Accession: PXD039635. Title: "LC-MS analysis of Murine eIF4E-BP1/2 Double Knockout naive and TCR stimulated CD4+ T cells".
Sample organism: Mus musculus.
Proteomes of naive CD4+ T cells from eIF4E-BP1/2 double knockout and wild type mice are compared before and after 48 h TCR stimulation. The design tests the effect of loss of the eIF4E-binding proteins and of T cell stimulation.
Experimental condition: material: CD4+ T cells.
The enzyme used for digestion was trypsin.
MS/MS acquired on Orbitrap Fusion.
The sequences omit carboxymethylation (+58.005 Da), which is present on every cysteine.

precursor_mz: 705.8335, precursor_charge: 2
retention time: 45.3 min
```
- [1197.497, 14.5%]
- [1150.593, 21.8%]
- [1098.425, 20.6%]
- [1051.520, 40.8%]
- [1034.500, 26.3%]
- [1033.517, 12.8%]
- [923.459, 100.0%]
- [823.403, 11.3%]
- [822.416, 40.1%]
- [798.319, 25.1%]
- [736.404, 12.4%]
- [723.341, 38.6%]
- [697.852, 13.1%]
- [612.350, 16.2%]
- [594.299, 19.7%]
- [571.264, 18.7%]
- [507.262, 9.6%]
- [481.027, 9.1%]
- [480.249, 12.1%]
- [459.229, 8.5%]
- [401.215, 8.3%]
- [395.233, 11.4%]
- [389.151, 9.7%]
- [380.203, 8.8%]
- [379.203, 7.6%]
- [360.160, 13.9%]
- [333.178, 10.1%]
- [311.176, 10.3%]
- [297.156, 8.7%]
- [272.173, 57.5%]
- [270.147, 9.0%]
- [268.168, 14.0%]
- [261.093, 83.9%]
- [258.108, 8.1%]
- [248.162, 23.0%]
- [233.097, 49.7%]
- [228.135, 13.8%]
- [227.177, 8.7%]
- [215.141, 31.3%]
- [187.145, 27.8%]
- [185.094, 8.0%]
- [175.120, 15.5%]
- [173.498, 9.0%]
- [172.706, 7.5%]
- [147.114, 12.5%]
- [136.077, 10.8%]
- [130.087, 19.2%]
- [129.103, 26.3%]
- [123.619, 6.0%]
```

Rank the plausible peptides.
VCVQTVESGAMTK
Confidence in the match: near certain

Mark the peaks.
129.103 y1-H2O; 130.087 y1-NH3; 147.114 y1; 228.135 int VQ; 233.097 a2; 248.162 y2; 261.093 b2; 360.160 b3; 379.203 y3; 389.151 int CVQ; 507.262 y5; 571.264 b5-H2O; 594.299 y6; 723.341 y7; 822.416 y8; 923.459 y9; 1033.517 y10-H2O; 1034.500 y10-NH3; 1051.520 y10; 1150.593 y11

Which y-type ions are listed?
y1, y2, y3, y5, y6, y7, y8, y9, y10 and y11.

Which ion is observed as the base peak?
m/z 923.459 = y9; the last 9 residues (TVESGAMTK), charge 1+.

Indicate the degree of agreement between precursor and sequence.
The m/z should be 705.8338 in theory, so the error is -0.4 ppm.

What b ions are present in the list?
b2 and b3.